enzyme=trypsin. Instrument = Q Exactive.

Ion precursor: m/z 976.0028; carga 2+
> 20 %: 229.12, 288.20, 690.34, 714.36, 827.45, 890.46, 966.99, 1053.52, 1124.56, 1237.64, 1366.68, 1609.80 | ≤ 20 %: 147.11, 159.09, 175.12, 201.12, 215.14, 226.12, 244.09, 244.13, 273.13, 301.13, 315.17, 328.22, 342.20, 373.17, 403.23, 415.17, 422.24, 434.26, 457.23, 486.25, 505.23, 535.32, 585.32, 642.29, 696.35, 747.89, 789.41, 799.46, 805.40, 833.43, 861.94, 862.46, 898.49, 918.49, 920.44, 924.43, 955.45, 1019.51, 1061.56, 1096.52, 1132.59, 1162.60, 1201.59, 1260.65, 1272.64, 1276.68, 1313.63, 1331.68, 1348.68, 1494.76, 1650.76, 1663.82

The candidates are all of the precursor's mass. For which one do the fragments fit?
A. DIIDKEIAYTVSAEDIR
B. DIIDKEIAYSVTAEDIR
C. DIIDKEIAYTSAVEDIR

Candidate A, DIIDKEIAYTVSAEDIR. Matched ions (b and y): 27 for A, 24 for B and 25 for C.

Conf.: confident
Ion assignments:
175.12 → y1
201.12 → a2
229.12 → b2
244.13 → internal-DK
288.20 → y2
342.20 → b3
373.17 → internal-DKE
403.23 → y3
457.23 → b4
486.25 → internal-IDKE
585.32 → b5
690.34 → y6
696.35 → b6-18
714.36 → b6
747.89 → y13^2
789.41 → y7
799.46 → a7
805.40 → y14^2
827.45 → b7
861.94 → y15^2
890.46 → y8
898.49 → b8
918.49 → y16^2
966.99 → prec-18^2
1053.52 → y9
1061.56 → b9
1124.56 → y10
1162.60 → b10
1237.64 → y11
1331.68 → b12-17
1348.68 → b12
1366.68 → y12
1494.76 → y13
1609.80 → y14
1663.82 → b15